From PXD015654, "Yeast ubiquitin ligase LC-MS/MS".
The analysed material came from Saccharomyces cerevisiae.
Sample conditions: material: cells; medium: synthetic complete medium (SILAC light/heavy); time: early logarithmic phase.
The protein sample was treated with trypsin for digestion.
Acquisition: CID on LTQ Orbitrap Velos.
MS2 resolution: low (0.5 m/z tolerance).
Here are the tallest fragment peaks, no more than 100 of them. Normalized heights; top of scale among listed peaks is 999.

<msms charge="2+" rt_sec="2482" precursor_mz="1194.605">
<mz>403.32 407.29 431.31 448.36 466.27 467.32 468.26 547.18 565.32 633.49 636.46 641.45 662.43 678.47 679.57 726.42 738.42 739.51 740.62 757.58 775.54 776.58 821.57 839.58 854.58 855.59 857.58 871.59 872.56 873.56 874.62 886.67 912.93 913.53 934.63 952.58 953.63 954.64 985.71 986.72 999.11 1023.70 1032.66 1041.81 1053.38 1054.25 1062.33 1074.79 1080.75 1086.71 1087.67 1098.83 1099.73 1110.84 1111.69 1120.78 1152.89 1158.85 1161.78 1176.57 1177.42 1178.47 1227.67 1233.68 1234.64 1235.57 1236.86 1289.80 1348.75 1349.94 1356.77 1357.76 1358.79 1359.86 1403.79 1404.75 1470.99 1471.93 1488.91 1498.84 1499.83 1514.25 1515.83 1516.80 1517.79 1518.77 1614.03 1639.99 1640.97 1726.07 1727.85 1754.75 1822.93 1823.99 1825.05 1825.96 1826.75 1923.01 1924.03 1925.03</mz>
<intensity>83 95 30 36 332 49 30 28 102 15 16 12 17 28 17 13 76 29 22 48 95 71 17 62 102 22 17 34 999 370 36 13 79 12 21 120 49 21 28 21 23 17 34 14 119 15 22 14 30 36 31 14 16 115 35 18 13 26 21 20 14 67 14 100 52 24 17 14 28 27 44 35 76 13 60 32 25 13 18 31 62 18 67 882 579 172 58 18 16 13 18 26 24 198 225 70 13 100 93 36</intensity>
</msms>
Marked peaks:
872.56 → y8
1516.80 → b14
1517.79 → b14 M+1
873.56 → y8 M+1
466.27 → y4
1825.05 → y17 M+1
1823.99 → y17
1053.38 → y19 2+
1110.84 → y20 2+
565.32 → b5
854.58 → y8-H2O
1923.01 → b18
775.54 → y7
1924.03 → b18 M+1
403.32 → a4
1499.83 → b14-NH3
1403.79 → b13
467.32 → y4 M+1
1356.77 → y12
448.36 → y4-H2O
1357.76 → y12 M+1
1032.66 → b10
1404.75 → b13 M+1
1498.84 → b14-H2O
1080.75 → y10-H2O
431.31 → b4
678.47 → y6
985.71 → y9
855.59 → y8-H2O M+1
986.72 → y9 M+1
662.43 → b6
Peptide call: APDFK(+6.02)PPSADEELIPPPDPESK(+6.02)
Posterior probability: 0.99
Chemical formula: C95[13C]12H162N24O37 | Theoretical neutral mass: 2387.1935 Da | Bond coverage: 11 of 21 | From protein: Nicotinamide/nicotinic acid mononucleotide adenylyltransferase 1 (NMA1, Q06178) | Residues the ladder does not order: A1-P2, P7-D10, E11-L13, P17-D18, P19-K22